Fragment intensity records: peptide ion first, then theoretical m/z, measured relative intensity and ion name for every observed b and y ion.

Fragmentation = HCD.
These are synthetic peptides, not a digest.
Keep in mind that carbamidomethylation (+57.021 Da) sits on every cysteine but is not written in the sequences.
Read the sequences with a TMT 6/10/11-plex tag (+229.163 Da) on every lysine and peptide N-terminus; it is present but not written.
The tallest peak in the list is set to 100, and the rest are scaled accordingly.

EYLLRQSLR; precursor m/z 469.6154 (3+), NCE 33
175.119 [85] "y1"
288.203 [9] "y2"
359.213 [35] "b1"
375.235 [20] "y3"
386.743 [4] "y6^2+"
443.285 [3] "y7^2+"
452.776 [22] "b5^2+"
503.294 [64] "y4"
516.806 [20] "b6^2+"
522.276 [99] "b2"
524.817 [54] "y8^2+"
560.322 [88] "b7^2+"
616.864 [53] "b8^2+"
635.360 [100] "b3"
748.444 [17] "b4"

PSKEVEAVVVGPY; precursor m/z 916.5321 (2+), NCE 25
279.134 [20] "y2"
336.155 [12] "y3"
435.224 [6] "y4"
534.292 [4] "y5"
564.837 [3] "b6^2+"
600.355 [5] "b7^2+"
649.890 [27] "b8^2+"
699.424 [68] "b9^2+"
748.958 [100] "b10^2+"
777.469 [58] "b11^2+"
1128.667 [2] "b6"
1199.704 [3] "b7"
1298.772 [9] "b8"
1397.840 [11] "b9"
1496.909 [8] "b10"
1553.930 [7] "b11"

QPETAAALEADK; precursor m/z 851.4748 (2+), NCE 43
358.229 [100] "b1"
376.276 [75] "y1"
455.282 [3] "b2"
491.303 [11] "y2"
562.340 [17] "y3"
584.324 [11] "b3"
685.372 [8] "b4"
691.382 [8] "y4"
756.409 [9] "b5"
804.466 [7] "y5"
827.446 [9] "b6"
875.504 [6] "y6"
898.483 [5] "b7"
946.541 [4] "y7"
1011.567 [1] "b8"
1017.578 [1] "y8"
1118.625 [1] "y9"
1344.721 [2] "y11"